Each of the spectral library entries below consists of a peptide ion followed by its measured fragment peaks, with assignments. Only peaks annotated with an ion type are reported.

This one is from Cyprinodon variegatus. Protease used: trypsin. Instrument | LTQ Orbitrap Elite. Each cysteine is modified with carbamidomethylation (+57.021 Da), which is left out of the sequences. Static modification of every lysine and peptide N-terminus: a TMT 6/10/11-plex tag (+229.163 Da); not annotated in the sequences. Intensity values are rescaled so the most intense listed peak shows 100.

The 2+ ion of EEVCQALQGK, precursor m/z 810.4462
133.0431:5 = C(cam) immonium
230.1703:100 = intact tag
331.2179:28 = a1
359.2131:38 = b1
360.1333:13 = int CQA
376.2753:17 = y1
433.2972:41 = y2
460.2611:28 = a2
473.2184:4 = int CQAL
488.2550:77 = b2
544.3274:11 = y3-NH3
559.3279:17 = a3
561.3553:33 = y3
587.3225:32 = b3
674.4399:27 = y4
719.3602:14 = a4
745.4756:25 = y5
747.3546:29 = b4
847.4133:23 = a5
856.5049:4 = y6-NH3
873.5320:7 = y6
875.4113:60 = b5
918.4494:12 = a6
928.4391:4 = b6-H2O
946.4496:60 = b6
1033.5652:12 = y7
1059.5306:19 = b7
1187.5889:12 = b8
1619.8778:46 = parent
Confidence in the match: 99%

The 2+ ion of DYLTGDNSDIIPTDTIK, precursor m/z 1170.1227
230.1702:53 = intact tag
317.1105:5 = int DNS
345.1974:73 = b1
376.2760:47 = y1
415.1831:10 = int PTDT
480.2661:25 = a2
489.3608:13 = y2
508.2602:50 = b2
590.4076:43 = y3
593.3499:15 = a3
621.3442:41 = b3
704.3823:7 = b4-H2O
705.4368:5 = y4
722.3918:13 = b4
894.4402:31 = b6
903.5331:63 = y6
1008.4813:8 = b7
1192.5270:6 = b9-H2O
1193.5160:6 = b9-NH3
1210.5410:100 = b9
Confidence in the match: 99%